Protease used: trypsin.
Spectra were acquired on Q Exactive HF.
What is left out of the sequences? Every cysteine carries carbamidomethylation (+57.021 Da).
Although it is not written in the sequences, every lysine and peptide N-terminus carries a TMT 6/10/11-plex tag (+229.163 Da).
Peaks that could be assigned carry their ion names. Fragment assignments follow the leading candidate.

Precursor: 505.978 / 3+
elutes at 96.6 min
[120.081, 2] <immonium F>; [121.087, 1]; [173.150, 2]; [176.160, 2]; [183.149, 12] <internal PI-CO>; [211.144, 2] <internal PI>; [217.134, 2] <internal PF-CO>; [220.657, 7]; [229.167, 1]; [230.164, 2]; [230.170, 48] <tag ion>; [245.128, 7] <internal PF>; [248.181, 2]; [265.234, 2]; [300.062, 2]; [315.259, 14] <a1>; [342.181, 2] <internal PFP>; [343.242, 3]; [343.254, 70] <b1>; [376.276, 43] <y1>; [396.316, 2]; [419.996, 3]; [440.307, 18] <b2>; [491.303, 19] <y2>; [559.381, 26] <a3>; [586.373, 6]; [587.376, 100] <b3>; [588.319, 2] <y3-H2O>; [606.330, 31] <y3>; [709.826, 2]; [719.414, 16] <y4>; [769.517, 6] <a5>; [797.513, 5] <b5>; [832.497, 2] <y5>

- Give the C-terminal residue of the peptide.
  Lysine (K)

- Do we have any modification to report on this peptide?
  No modifications to list.

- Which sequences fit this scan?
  {"LPFPIIDDK": 0.99}

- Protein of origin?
  Peroxiredoxin-6 (Prdx6, O08709), residues 98 to 106; the same sequence is also encoded elsewhere (other genes: 1).

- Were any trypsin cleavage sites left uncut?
  Count: 0.

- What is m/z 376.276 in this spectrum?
  The ion y1 gives the peak at m/z 376.276; it corresponds to the last residue (K), charge 1+.

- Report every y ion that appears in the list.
  y1, y2, y3, y4 and y5.